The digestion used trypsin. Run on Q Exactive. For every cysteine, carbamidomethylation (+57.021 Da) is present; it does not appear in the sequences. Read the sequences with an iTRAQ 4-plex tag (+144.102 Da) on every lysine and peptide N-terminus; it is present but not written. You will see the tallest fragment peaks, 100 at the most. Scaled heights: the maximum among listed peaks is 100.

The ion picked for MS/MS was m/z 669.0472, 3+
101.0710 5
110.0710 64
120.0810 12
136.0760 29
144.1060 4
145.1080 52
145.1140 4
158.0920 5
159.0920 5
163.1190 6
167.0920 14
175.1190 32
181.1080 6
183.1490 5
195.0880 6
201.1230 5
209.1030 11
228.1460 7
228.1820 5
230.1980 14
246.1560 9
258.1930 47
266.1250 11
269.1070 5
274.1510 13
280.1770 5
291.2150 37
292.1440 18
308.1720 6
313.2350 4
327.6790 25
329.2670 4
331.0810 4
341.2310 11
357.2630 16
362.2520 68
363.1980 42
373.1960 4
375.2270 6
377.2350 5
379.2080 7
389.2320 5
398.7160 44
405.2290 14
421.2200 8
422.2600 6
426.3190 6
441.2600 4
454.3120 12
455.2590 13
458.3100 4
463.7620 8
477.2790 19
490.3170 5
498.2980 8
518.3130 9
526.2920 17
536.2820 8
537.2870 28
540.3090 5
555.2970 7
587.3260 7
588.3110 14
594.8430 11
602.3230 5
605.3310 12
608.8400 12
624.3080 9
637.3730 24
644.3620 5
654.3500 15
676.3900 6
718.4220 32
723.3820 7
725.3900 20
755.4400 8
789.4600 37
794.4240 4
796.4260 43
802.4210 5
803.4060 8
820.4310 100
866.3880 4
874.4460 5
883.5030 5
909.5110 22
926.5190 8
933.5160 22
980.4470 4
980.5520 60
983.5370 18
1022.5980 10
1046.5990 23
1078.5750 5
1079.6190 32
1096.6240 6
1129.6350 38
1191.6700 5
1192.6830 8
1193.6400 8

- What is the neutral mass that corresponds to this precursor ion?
  Taking the proton mass 1.00728 off the m/z and then multiplying by 3 gives 2004.120 Da.

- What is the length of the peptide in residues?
  16 residues long.

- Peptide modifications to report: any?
  No, none.

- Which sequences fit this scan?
  LMHQAALLGHALQDAK, probability 0.99

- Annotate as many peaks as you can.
  Q immonium 101.0710, H immonium 110.0710, intact tag 145.1080, int GH-CO 167.0920, int HA-CO 181.1080, int GH 195.0880, int HA 209.1030, a1 230.1980, b1 258.1930, int HQ 266.1250, int MH 269.1070, y1 291.2150, int LGH 308.1720, b4 2+ 327.6790, y2 362.2520, b5 2+ 363.1980, int LGHA 379.2080, b2 389.2320, b6 2+ 398.7160, b7 2+ 455.2590, y7 2+ 463.7620, y3 477.2790, a3 498.2980, b3 526.2920, b9 2+ 540.3090, y4-H2O 587.3260, y4-NH3 588.3110, b10 2+ 608.8400, b11 2+ 644.3620, b4 654.3500, y12 2+ 676.3900, y5 718.4220, b5 725.3900, y6 789.4600, b6 796.4260, b7 909.5110, y7 926.5190, y8 983.5370, b8 1022.5980, b9 1079.6190, y9 1096.6240, y10-NH3 1192.6830

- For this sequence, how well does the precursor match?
  Compared with the calculated m/z (669.0467), the error amounts to +0.8 ppm.

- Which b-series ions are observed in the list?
  b1, b2, b3, b4, b5, b6, b7, b8, b9, b10 and b11.